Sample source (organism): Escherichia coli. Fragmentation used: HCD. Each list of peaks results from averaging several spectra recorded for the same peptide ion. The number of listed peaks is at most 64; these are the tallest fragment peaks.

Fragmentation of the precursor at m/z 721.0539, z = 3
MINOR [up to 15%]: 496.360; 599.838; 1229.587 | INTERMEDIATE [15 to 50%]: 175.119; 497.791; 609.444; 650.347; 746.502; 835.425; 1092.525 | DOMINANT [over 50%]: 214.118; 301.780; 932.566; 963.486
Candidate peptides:
- RILILHADHEQNASTSTVR | 99%
PTMs: none | Elemental formula: C91H153N31O30 | Monoisotopic mass: 2160.1400 Da | Explained intensity: 66% | Cleavages seen: 9 of 18 | Organism: Escherichia coli | Order taken from the database: R1-I4, A7-D8, N12-A13, S14-V18
Assignments:
y1+: 175.119
y6+: 650.347
y8+: 835.425
y9+: 963.486
y10+: 1092.525
y11+: 1229.587
b4+: 496.360
b5+: 609.444
b6+: 746.502
b8+: 932.566
b10++: 599.838